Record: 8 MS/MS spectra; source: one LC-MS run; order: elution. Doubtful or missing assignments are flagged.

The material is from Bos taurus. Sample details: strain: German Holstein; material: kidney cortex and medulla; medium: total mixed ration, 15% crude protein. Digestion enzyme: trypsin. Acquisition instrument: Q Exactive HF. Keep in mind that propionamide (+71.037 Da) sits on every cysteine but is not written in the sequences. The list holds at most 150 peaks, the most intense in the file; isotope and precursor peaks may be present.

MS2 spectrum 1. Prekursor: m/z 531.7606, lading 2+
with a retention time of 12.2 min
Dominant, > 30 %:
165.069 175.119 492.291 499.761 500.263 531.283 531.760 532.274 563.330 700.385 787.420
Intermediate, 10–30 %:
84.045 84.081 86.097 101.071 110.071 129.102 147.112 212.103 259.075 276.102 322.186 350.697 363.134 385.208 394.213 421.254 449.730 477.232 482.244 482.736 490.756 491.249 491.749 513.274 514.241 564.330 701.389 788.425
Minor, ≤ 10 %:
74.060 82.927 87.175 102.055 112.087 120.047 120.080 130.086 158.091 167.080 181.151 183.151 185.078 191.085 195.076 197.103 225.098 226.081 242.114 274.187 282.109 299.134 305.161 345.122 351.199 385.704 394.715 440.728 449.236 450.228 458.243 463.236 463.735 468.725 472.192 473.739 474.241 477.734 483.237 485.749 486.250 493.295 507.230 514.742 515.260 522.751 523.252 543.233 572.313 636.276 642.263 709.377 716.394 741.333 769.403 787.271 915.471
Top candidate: M[+15.9949]QSHAAVFR
Posterior probability: 0.99
Taxon: Bos taurus | Neutral mass: 1061.507 Da
Peaks accounted for:
immonium Q-NH3: 84.045
immonium Q: 101.071
immonium H: 110.071
immonium R-NH3: 112.087
a1: 120.047
immonium F: 120.080
y1-NH3: 158.091
y1: 175.119
int(SH-CO): 197.103
b2-CH4SO: 212.103
int(SH): 225.098
b2-NH3: 259.075
b2: 276.102
b3-CH4SO: 299.134
y2-NH3: 305.161
y2: 322.186
b3-H2O: 345.122
y6 2+: 350.697
y6 2+ isotope: 351.199
b3: 363.134
y7-H2O 2+: 385.208
y7-NH3 2+: 385.704
y7 2+: 394.213
y7 2+ isotope: 394.715
y3: 421.254
y8-H2O 2+: 449.236
y8-NH3 2+: 449.730
y8-NH3 2+ isotope: 450.228
y8 2+: 458.243
y4: 492.291
y4 isotope: 493.295
parent-CH4SO 2+: 499.761
parent-CH4SO 2+ isotope: 500.263
b5-CH4SO: 507.230
parent-H2O 2+: 522.751
parent-H2O 2+ isotope: 523.252
parent 2+: 531.760
y5: 563.330
y5 isotope: 564.330
b6: 642.263
y6: 700.385
y6 isotope: 701.389
b7: 741.333
y7-H2O: 769.403
y7: 787.420
y7 isotope: 788.425
y8: 915.471

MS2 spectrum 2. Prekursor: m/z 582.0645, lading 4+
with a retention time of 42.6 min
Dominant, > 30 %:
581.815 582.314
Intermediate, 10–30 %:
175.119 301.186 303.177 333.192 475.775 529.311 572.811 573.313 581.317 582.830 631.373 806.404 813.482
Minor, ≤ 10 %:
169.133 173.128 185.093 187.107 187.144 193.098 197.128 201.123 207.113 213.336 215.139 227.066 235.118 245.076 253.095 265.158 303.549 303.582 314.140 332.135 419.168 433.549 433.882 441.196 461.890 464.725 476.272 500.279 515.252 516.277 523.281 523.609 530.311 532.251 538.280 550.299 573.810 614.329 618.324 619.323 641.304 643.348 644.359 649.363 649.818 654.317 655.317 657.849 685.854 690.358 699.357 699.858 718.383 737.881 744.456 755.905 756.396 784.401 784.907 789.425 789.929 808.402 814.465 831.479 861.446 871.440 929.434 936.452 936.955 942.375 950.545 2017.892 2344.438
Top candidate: KFEEPRPGYHGVLGINPVTGR with an M+2 precursor
Posterior probability: 0.90
Taxon: Bos taurus | Neutral mass: 2324.229 Da (M+2 peak)
Peaks accounted for:
y1: 175.119
y5 2+: 265.158
y3: 333.192
b11 3+: 433.549
b11 3+ isotope: 433.882
b14 3+: 523.281
y5: 529.311
y5 isotope: 530.311
b11-NH3 2+: 641.304
y6: 643.348
b11 2+: 649.818
b12-H2O 2+: 690.358
b12 2+: 699.357
b12 2+ isotope: 699.858
b13 2+: 755.905
b14 2+: 784.401
b14 2+ isotope: 784.907

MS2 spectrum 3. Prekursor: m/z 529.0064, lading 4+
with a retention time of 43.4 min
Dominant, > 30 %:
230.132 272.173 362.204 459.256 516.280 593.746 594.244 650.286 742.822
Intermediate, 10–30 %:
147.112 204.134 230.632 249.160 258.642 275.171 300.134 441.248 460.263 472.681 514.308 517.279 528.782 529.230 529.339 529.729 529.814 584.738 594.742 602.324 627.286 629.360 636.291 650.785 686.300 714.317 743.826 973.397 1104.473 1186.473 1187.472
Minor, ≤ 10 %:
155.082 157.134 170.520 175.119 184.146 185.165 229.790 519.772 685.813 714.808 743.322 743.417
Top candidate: YIM[+15.9949]DH[+15.9949]HDIEIAGGLGPSAGK
Posterior probability: 0.35
Alternative assignments: YIM[+15.9949]DHH[+15.9949]DIEIAGGLGPSAGK (confidence 0.35); other (confidence 0.30)
Localization is not certain.
Neutral mass: 2111.996 Da
Peaks accounted for for the leading candidate:
y1: 147.112
int(GP): 155.082
y2: 204.134
y5 2+: 230.132
y5 2+ isotope: 230.632
a2: 249.160
y6 2+: 258.642
y3: 275.171
y4: 362.204
y5-H2O: 441.248
y5: 459.256
y5 isotope: 460.263
b7 2+: 472.681
y6: 516.280
y6 isotope: 517.279
b9-H2O 2+: 584.738
b9 2+: 593.746
b9 2+ isotope: 594.244
b9 2+ 2nd isotope: 594.742
y7: 629.360
b10 2+: 650.286
b10 2+ isotope: 650.785
b11 2+: 685.813
b12 2+: 714.317
b13 2+: 742.822
b13 2+ isotope: 743.322
b13 2+ 2nd isotope: 743.826
b9: 1186.473
b9 isotope: 1187.472

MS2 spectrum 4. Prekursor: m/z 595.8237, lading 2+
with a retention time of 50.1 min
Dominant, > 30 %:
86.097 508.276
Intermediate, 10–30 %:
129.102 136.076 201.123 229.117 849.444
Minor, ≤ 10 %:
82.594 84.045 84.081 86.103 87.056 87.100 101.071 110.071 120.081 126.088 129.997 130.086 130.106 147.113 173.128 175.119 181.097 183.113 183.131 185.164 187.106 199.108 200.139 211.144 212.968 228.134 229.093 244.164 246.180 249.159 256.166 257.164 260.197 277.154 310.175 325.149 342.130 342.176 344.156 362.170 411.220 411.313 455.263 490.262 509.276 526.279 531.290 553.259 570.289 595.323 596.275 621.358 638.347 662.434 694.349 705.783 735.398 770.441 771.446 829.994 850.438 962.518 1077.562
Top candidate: LDINNIPTYK
Posterior probability: 0.99
Taxon: Bos taurus | Neutral mass: 1189.633 Da
Peaks accounted for:
immonium K-NH3: 84.081
immonium L/I: 86.097
immonium N: 87.056
immonium L/I isotope: 87.100
y1-H2O: 129.102
y1-NH3: 130.086
y1-H2O isotope: 130.106
immonium Y: 136.076
y1: 147.113
int(PT-H2O): 181.097
int(PT): 199.108
int(IN-CO): 200.139
a2: 201.123
int(IP): 211.144
int(IN): 228.134
int(NN): 229.093
b2: 229.117
y2: 310.175
int(INN): 342.176
int(PTY-H2O): 344.156
int(PTY): 362.170
y3: 411.220
int(INNI): 455.263
y4-H2O: 490.262
y4: 508.276
y4 isotope: 509.276
b5-NH3: 553.259
b5: 570.289
y5: 621.358
y6: 735.398
y7: 849.444
y8: 962.518
y9: 1077.562

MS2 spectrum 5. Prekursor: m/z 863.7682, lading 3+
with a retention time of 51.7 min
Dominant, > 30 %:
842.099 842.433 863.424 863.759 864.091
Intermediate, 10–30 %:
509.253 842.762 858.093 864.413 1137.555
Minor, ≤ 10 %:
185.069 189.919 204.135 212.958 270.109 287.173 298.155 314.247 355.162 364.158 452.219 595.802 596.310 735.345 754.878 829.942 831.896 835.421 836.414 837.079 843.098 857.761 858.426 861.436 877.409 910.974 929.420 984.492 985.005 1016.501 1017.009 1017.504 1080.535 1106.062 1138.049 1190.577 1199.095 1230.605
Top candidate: KWNQFYSEVLGRPTTLSETM[+15.9949]GK with an M+1 precursor
Posterior probability: 0.90
Neutral mass: 2588.283 Da (M+1 peak)
Peaks accounted for:
y2: 204.135
y3-CH4SO: 287.173
b2-NH3: 298.155
y4: 452.219
b12 2+: 754.878
parent-CH4SO 3+: 842.099
parent-CH4SO 3+ isotope: 842.433
parent-CH4SO 3+ 2nd isotope: 842.762
parent-CH4SO 3+ 3rd isotope: 843.098
parent-NH3 3+: 857.761
parent-NH3 3+ isotope: 858.093
parent-NH3 3+ 2nd isotope: 858.426
y16 2+: 861.436
y18 2+: 1016.501
y18 2+ isotope: 1017.009
y18 2+ 2nd isotope: 1017.504
y10: 1080.535
y20 2+: 1137.555
y20 2+ isotope: 1138.049
y21 2+: 1230.605

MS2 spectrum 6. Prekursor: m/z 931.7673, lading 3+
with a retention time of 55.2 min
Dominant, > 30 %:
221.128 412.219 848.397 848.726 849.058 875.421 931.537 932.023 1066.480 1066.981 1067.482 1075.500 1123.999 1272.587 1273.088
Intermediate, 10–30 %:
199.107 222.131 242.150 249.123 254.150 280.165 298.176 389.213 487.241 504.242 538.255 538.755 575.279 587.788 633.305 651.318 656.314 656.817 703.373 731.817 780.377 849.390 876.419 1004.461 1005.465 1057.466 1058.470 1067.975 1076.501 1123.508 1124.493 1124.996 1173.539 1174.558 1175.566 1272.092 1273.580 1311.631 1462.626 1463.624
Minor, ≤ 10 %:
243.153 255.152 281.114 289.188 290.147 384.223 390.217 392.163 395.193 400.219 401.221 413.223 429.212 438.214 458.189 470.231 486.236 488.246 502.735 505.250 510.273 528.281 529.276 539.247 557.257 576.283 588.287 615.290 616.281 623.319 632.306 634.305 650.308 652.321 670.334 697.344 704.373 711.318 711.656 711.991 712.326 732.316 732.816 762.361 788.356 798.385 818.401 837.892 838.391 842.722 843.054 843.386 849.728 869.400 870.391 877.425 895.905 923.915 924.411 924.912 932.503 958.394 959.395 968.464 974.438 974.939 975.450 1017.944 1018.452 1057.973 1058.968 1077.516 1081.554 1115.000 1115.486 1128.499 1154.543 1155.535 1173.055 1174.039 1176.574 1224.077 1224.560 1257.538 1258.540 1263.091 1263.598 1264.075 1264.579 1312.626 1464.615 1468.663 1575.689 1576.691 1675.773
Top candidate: unassigned
Neutral mass: 2792.280 Da

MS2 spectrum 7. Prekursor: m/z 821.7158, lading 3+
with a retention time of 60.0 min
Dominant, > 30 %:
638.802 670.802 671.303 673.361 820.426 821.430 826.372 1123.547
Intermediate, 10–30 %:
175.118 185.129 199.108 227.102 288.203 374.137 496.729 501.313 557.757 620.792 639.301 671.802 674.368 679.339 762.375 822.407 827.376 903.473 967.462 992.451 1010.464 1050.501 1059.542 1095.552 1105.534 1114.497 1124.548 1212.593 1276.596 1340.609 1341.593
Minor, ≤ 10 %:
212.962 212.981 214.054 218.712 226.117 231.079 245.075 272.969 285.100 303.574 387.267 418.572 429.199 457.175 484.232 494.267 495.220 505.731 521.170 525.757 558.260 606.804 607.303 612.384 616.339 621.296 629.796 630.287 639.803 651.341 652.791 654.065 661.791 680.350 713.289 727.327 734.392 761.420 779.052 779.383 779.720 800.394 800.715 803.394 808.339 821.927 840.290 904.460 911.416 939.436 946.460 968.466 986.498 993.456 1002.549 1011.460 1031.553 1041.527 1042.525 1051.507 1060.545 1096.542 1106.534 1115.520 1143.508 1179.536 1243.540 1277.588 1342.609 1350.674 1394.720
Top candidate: LADELHM[+15.9949]PSLPEMM[+31.9898]FGDNVLR
Posterior probability: 0.60
Alternative assignments: LADELHM[+15.9949]PSLPEM[+31.9898]MFGDNVLR (confidence 0.30)
Localization is not certain.
Taxon: Bos taurus | Neutral mass: 2462.126 Da
Peaks accounted for for the leading candidate:
y1: 175.118
b2: 185.129
int(PE-CO): 199.108
int(PE): 227.102
int(DE): 245.075
int(HM[+15.9949]): 285.100
y2: 288.203
y3: 387.267
b4: 429.199
int(DELH): 495.220
b9-H2O 2+: 496.729
y4: 501.313
b9 2+: 505.731
int(PEMM[+31.9898]): 521.170
y9 2+: 557.757
y9 2+ isotope: 558.260
y5: 616.339
a6: 651.341
y11-H2O 2+: 661.791
y11 2+: 670.802
y11 2+ isotope: 671.303
y11 2+ 2nd isotope: 671.802
y6: 673.361
y6 isotope: 674.368
b6: 679.339
b7-CH4SO: 762.375
y7-NH3: 803.394
b7: 826.372
b7 isotope: 827.376
b9-CH4SO: 946.460
b9-H2O: 992.451
b9-H2O isotope: 993.456
b9: 1010.464
b9 isotope: 1011.460
b10-CH4SO: 1059.542
b10-CH4SO isotope: 1060.545
a10: 1095.552
b10-H2O: 1105.534
b10-H2O isotope: 1106.534
y9: 1114.497
b10: 1123.547
b10 isotope: 1124.548
y10: 1243.540
y11: 1340.609

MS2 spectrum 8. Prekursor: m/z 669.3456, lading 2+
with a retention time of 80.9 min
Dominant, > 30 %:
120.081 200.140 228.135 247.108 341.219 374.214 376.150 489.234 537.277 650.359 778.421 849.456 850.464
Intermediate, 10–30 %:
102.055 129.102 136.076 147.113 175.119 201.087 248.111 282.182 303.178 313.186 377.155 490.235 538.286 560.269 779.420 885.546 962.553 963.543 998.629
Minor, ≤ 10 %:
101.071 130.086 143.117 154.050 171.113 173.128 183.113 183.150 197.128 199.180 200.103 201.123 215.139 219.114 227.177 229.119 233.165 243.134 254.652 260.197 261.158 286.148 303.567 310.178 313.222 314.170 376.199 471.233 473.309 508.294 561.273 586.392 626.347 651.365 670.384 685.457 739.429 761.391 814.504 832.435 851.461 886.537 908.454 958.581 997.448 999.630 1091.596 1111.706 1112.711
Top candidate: [+27.9949]-FAELAQIYAQR
Posterior probability: 0.90
Taxon: Bos taurus | Neutral mass: 1336.677 Da
Peaks accounted for:
immonium Q: 101.071
immonium E: 102.055
immonium F: 120.081
immonium Y: 136.076
y1: 175.119
int(AQ): 200.103
int(AE): 201.087
int(EL-CO): 215.139
a2: 219.114
int(EL): 243.134
b2: 247.108
b2 isotope: 248.111
y2-NH3: 286.148
y2: 303.178
int(LAQ): 313.186
int(AEL): 314.170
y3: 374.214
b3: 376.150
b3 isotope: 377.155
b4: 489.234
b4 isotope: 490.235
y4: 537.277
b5: 560.269
b5 isotope: 561.273
y5: 650.359
y5 isotope: 651.365
y6-NH3: 761.391
y6: 778.421
y6 isotope: 779.420
y7-NH3: 832.435
y7: 849.456
y7 isotope: 850.464
y7 2nd isotope: 851.461
y8: 962.553
y9: 1091.596